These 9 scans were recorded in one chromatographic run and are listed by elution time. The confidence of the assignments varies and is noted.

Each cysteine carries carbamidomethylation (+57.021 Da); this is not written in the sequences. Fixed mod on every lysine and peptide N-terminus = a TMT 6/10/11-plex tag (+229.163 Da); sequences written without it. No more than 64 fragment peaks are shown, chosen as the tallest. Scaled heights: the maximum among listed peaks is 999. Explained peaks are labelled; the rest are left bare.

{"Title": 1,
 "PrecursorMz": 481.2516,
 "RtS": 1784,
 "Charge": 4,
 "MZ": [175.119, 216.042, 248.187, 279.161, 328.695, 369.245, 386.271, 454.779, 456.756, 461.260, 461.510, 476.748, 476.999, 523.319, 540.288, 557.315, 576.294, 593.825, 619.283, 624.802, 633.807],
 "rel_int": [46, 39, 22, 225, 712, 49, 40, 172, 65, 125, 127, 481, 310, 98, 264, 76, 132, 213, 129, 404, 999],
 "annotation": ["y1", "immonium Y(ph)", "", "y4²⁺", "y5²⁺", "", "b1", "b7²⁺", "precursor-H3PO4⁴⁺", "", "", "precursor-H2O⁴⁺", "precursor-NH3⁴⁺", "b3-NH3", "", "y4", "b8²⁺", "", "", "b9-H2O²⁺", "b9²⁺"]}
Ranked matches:
1) RPGPGTLY[+79.9663]DVPRER [0.95]
Molecular formula: C78[13C]4H134N24[15N]O26P; Intensity explained: 80%; Protein match: Breast cancer anti-estrogen resistance protein 1 (BCAR1, P56945); Position in protein: 380-393; Observed mass: 1920.977 Da; Stretches of unproven order: P2-L7, P11-E13

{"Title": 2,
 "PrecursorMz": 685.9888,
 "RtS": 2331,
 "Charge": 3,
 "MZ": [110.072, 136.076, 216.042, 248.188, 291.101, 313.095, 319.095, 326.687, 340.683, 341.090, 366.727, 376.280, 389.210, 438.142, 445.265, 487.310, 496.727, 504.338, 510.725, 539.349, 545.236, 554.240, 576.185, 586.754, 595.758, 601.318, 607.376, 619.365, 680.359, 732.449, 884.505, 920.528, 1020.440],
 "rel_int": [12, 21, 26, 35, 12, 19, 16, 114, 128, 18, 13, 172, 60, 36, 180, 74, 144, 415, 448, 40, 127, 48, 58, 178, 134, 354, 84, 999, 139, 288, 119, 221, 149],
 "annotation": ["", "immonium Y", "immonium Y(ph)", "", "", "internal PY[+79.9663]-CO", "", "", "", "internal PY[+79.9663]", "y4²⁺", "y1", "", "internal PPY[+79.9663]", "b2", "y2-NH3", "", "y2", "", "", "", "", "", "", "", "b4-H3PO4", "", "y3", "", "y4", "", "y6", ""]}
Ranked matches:
1) SQSS[+79.9663]PPY[+79.9663]STIDQK [0.80]
2) SQS[+79.9663]SPPY[+79.9663]STIDQK [0.15]
Protein match: Nik-related protein kinase (NRK, Q7Z2Y5); Position in protein: 852-864; Observed mass: 2054.945 Da

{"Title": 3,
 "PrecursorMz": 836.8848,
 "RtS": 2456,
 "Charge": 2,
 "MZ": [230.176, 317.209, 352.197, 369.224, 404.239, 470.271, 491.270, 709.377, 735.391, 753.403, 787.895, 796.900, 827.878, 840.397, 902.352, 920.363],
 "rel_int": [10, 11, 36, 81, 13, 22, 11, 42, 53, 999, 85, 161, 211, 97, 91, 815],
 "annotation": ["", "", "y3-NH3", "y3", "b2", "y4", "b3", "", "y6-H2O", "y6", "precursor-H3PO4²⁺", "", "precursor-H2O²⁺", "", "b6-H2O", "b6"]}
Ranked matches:
1) SSSY[+79.9663]ADPWTPPR [0.90]
Molecular formula: C69[13C]4H107N17[15N]O25P; Intensity explained: 88%; Protein match: Actin-binding LIM protein 3 (ABLIM3, O94929); Position in protein: 535-546; Observed mass: 1671.755 Da; Stretches of unproven order: S1-S2, Y4-D6, P7-W8, P10-R12

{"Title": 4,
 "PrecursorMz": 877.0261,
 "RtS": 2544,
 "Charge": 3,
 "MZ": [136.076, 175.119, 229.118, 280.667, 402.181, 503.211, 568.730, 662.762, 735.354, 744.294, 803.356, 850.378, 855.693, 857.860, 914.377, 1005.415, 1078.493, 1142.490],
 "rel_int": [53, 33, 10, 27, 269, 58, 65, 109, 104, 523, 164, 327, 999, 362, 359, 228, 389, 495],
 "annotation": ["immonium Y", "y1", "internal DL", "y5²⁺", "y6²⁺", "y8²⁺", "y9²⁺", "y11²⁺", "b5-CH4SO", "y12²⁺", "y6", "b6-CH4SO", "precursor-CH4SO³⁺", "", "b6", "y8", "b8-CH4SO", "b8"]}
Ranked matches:
1) SM[+15.9949]GYDDLDYGMMSDY[+79.9663]GTARR [0.90]
Molecular formula: C103[13C]4H163N27[15N]O41PS3; Intensity explained: 92%; Protein match: Catenin delta-1 (CTNND1, O60716); Position in protein: 288-307; Observed mass: 2628.056 Da; Stretches of unproven order: S1-D6, L7-D8, G10-M11, S13-D14, G16-R19

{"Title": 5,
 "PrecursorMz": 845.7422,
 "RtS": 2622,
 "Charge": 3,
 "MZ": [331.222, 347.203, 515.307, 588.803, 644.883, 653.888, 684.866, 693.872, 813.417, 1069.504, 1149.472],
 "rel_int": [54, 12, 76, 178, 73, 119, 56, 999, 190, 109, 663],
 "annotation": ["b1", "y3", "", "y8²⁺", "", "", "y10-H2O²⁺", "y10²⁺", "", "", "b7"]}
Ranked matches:
1) TPY[+79.9663]EAYDPIGKY[+79.9663]ATATR [0.25]
2) TPY[+79.9663]EAYDPIGKYAT[+79.9663]ATR [0.20]
3) TPYEAY[+79.9663]DPIGKY[+79.9663]ATATR [0.15]
4) TPYEAY[+79.9663]DPIGKYAT[+79.9663]ATR [0.10]
5) other [0.30]
Observed mass: 2534.205 Da

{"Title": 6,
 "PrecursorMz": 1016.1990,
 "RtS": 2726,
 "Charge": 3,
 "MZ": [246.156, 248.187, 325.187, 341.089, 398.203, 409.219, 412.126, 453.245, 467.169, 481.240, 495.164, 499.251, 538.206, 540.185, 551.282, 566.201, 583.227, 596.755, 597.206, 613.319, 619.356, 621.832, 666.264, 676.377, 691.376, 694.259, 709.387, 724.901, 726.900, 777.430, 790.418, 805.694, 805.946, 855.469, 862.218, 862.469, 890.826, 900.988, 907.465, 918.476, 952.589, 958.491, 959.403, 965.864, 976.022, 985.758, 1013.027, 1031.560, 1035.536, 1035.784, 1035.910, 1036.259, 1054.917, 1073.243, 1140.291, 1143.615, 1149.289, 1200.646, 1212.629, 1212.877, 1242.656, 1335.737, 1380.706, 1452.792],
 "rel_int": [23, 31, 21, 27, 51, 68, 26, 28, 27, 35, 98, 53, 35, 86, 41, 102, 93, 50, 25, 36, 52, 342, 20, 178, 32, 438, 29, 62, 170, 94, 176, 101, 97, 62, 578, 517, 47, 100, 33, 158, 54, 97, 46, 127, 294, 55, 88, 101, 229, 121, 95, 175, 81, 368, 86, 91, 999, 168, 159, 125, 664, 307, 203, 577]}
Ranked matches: not identified
Observed mass: 3045.575 Da

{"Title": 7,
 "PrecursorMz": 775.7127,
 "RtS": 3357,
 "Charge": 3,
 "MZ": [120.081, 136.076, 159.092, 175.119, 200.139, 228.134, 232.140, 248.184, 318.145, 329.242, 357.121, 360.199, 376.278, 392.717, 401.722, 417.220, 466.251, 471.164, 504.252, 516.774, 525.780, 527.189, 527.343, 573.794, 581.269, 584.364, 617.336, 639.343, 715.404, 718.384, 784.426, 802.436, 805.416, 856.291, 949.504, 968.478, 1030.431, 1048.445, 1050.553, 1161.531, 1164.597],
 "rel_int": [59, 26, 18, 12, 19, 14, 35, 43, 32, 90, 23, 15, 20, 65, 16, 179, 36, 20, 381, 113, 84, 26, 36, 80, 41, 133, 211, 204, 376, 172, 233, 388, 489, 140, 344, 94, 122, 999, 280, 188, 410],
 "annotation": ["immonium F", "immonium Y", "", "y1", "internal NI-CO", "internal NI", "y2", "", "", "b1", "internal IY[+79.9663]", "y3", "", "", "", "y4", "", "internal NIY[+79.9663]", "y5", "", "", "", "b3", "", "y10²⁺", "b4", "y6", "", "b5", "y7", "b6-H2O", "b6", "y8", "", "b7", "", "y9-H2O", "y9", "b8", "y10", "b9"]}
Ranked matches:
1) VPTGMSFTNIY[+79.9663]STLSGQGR [0.99]
Molecular formula: C95[13C]4H159N25[15N]O34PS; Intensity explained: 85%; Protein match: Kin of IRRE-like protein 3 (KIRREL3, Q8IZU9); Position in protein: 669-687; Observed mass: 2324.116 Da; Stretches of unproven order: P2-T3

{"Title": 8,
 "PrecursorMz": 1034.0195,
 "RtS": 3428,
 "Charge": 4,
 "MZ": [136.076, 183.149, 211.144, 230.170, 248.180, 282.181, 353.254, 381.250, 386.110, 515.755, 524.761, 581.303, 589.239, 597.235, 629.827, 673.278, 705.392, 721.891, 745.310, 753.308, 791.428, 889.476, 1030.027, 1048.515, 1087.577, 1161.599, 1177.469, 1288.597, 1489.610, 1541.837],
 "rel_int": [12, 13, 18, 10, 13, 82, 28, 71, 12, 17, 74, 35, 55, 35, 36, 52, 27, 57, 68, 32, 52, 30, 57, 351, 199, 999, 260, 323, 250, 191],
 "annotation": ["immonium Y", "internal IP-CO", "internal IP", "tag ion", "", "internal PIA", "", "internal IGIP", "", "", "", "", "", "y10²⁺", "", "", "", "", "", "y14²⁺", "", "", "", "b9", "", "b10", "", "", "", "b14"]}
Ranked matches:
1) ENSGSSSIGIPIAVPTPSPPTIGPAAPGSAPGSQY[+79.9663]GTM[+15.9949]TR [0.35]
2) other [0.65]
Observed mass: 4132.049 Da

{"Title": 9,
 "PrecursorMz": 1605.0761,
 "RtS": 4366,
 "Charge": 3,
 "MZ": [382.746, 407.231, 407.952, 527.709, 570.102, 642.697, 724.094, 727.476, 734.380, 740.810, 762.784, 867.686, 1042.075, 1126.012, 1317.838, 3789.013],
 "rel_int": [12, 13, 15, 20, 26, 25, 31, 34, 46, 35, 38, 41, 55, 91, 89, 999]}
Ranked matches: unknown
Observed mass: 4812.206 Da

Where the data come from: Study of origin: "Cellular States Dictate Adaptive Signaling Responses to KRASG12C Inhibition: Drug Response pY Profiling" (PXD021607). The sample was taken from Homo sapiens. The study asks how KRAS G12C mutant lung cancer cell lines adapt their signaling after short-term treatment with the covalent KRAS G12C inhibitor ARS-1620. Phosphotyrosine peptides from untreated and treated cell lines were enriched, TMT-multiplexed and profiled to compare signaling between epithelial and mesenchymal subtypes. Cells lysed in denaturing buffer, reduced/alkylated, trypsin digested, desalted; anti-phosphotyrosine (pY-1000) immunoprecipitation, TMT labelling, IMAC enrichment; nanoLC-MS/MS on Q Exactive HF-X with TMT quantification. Sample details: material: KRAS G12C lung cancer cell lines; genotype: KRAS G12C; extract: phosphotyrosine peptide enrichment (anti-pY-1000 and IMAC). Proteolytic enzyme: trypsin.